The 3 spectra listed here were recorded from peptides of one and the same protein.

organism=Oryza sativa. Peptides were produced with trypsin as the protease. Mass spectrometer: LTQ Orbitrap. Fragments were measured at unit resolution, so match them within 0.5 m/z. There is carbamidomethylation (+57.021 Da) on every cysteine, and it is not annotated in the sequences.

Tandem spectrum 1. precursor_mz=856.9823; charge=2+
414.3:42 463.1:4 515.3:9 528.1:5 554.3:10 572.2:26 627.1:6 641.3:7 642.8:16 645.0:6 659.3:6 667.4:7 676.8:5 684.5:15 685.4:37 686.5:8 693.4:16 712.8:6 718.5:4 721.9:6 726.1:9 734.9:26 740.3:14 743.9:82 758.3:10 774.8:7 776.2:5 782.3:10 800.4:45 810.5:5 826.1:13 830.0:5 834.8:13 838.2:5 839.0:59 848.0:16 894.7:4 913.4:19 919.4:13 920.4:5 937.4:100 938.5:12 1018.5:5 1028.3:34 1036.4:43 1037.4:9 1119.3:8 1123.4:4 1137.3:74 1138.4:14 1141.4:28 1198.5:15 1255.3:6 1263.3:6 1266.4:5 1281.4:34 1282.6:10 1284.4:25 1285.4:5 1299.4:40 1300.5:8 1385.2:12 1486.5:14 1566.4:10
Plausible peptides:
#1 LITTFTVHDLGTPGLK (prob. 99%)
Assignments: 414.3 (y4); 515.3 (y5); 572.2 (y6); 642.8 (y12²⁺); 659.3 (b6-H2O); 667.4 (y7-H2O); 685.4 (y7); 686.5 (y7 13C); 693.4 (y13²⁺); 734.9 (y14-H2O²⁺); 743.9 (y14²⁺); 758.3 (b7-H2O); 776.2 (b7); 782.3 (y8-H2O); 800.4 (y8); 848.0 (precursor-H2O²⁺); 913.4 (b8); 919.4 (y9-H2O); 937.4 (y9); 938.5 (y9 13C); 1018.5 (y10-H2O); 1028.3 (b9); 1036.4 (y10); 1037.4 (y10 13C); 1119.3 (y11-H2O); 1123.4 (b10-H2O); 1137.3 (y11); 1138.4 (y11 13C); 1141.4 (b10); 1198.5 (b11); 1281.4 (b12-H2O); 1282.6 (b12-H2O 13C); 1284.4 (y12); 1285.4 (y12 13C); 1299.4 (b12); 1300.5 (b12 13C); 1486.5 (y14)

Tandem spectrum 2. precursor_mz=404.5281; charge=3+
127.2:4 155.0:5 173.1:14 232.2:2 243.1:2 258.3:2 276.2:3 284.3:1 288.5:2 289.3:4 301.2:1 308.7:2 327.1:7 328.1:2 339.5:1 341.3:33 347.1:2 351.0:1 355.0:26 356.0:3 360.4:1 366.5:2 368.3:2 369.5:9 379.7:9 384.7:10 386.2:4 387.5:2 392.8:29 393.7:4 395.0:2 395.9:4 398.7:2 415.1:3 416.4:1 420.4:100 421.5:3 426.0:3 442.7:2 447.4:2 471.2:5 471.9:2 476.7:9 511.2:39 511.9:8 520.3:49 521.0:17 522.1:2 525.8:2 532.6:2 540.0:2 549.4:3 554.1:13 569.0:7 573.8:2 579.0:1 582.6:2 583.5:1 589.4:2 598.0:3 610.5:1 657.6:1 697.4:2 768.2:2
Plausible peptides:
#1 GDSLAASYYHK (prob. 99%)
Assignments: 155.0 (b2-H2O); 173.1 (b2); 355.0 (b4-H2O); 356.0 (b4-H2O 13C); 379.7 (y10-H2O³⁺); 384.7 (y6²⁺); 420.4 (y7²⁺); 447.4 (y3); 476.7 (y8²⁺); 511.2 (y9-H2O²⁺); 520.3 (y9²⁺); 697.4 (y5)

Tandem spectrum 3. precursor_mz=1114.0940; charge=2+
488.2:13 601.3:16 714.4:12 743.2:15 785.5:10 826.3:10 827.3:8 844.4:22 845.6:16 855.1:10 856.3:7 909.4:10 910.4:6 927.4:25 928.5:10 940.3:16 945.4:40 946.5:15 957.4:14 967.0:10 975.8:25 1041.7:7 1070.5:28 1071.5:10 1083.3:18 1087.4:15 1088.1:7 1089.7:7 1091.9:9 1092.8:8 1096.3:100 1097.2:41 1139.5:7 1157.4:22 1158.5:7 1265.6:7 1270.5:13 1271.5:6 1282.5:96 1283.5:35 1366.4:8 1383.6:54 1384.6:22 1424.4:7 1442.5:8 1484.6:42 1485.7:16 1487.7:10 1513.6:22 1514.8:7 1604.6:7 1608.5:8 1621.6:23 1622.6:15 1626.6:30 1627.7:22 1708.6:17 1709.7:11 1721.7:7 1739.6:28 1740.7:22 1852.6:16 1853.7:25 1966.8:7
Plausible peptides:
#1 YNAGLSHTTPDLTAALLLNNK (prob. 99%)
Assignments: 488.2 (y4); 601.3 (y5); 714.4 (y6); 743.2 (b7); 785.5 (y7); 826.3 (b8-H2O); 844.4 (b8); 855.1 (y16²⁺); 927.4 (b9-H2O or b18²⁺); 940.3 (y9-NH3 or y18²⁺); 945.4 (b9); 946.5 (b9 13C); 957.4 (y9); 1070.5 (y10); 1071.5 (y10 13C); 1139.5 (b11-H2O); 1157.4 (b11); 1158.5 (b11 13C); 1265.6 (y12-NH3); 1270.5 (b12); 1271.5 (b12 13C); 1282.5 (y12); 1283.5 (y12 13C); 1383.6 (y13); 1384.6 (y13 13C); 1424.4 (b14-H2O); 1442.5 (b14); 1484.6 (y14); 1485.7 (y14 13C); 1513.6 (b15); 1514.8 (b15 13C); 1604.6 (y15-NH3); 1608.5 (b16-H2O); 1621.6 (y15); 1622.6 (y15 13C); 1626.6 (b16); 1627.7 (b16 13C); 1708.6 (y16); 1709.7 (y16 13C); 1721.7 (b17-H2O); 1739.6 (b17); 1740.7 (b17 13C); 1852.6 (b18); 1966.8 (b19)

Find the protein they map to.
Mitochondrial outer membrane protein porin 2 (VDAC2, Q6L5I5).

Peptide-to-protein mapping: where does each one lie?
LITTFTVHDLGTPGLK (82-97), YNAGLSHTTPDLTAALLLNNK (164-184), GDSLAASYYHK (185-195).

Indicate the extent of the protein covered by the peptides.
17% of the protein: 48 of 280 residues.